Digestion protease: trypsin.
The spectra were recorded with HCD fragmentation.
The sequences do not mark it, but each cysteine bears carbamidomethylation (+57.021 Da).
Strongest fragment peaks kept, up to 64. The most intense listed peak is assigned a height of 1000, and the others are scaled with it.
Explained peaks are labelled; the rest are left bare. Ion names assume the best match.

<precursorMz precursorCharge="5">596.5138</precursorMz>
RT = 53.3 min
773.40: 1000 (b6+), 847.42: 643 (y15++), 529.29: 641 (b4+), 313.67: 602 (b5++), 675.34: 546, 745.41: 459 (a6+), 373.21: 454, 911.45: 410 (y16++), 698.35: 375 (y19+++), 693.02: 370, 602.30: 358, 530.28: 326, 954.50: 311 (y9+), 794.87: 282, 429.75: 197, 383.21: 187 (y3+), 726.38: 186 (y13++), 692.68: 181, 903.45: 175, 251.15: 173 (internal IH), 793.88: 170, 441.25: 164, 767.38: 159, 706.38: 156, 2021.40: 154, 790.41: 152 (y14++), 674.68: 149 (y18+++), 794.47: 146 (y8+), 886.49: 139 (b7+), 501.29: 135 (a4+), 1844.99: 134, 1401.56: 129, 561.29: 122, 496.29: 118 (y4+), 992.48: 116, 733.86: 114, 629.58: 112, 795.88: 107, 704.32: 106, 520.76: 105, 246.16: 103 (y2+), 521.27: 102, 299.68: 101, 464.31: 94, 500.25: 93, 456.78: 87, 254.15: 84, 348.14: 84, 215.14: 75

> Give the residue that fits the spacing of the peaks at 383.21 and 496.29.
They sit 113.08 apart, and that matches leucine or isoleucine (L/I) (residue mass 113.08).

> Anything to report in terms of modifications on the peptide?
No, none to report.

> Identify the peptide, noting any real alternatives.
1) PRQFPFLASIQNQGRHFCGGALIHAR (confidence 99%)